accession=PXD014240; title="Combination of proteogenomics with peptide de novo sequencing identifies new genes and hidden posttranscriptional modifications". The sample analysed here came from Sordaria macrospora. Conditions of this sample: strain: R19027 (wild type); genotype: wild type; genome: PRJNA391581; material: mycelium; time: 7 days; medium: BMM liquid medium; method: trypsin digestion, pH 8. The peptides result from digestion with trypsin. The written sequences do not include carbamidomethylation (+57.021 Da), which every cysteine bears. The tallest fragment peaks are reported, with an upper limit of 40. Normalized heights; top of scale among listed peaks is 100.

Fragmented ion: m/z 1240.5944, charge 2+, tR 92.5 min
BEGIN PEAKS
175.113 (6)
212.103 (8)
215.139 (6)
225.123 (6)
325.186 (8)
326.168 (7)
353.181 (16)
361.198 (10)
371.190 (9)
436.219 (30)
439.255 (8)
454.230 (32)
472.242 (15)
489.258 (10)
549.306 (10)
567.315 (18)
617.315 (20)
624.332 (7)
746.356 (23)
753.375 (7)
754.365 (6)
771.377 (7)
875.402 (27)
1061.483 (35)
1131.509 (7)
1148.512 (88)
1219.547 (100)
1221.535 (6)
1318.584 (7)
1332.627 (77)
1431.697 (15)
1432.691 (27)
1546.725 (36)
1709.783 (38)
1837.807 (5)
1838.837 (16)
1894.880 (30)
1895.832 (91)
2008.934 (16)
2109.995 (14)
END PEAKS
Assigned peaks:
y2 361.198
y3 489.258
y4 617.315
y5 746.356
y6 875.402
y7 1061.483
y8 1148.512
y9 1219.547
y10 1332.627
y11 1431.697
y12 1546.725
y13 1709.783
y14 1838.837
y15 1895.832
y16 2008.934
y17 2109.995
b3 371.190
b4 472.242
b7 771.377
b2-H2O 225.123
b3-H2O 353.181
b4-H2O 454.230
b5-H2O 567.315
b6-H2O 624.332
b7-H2O 753.375
b7-NH3 754.365
b10-NH3 1131.509
a2 215.139
Plausible peptides: {"ELQTLGEYDVIASWEEQQWR": "99%"}
Theoretical neutral mass: 2479.1656 Da; Error: +3.5 ppm; Explained intensity: 83%; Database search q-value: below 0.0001; From protein: Presequence protease, mitochondrial (SMACR_03974, A0A8S9A2H5); Location: 418-437; Organism: Sordaria macrospora; Precursor neutral mass: 2479.174 Da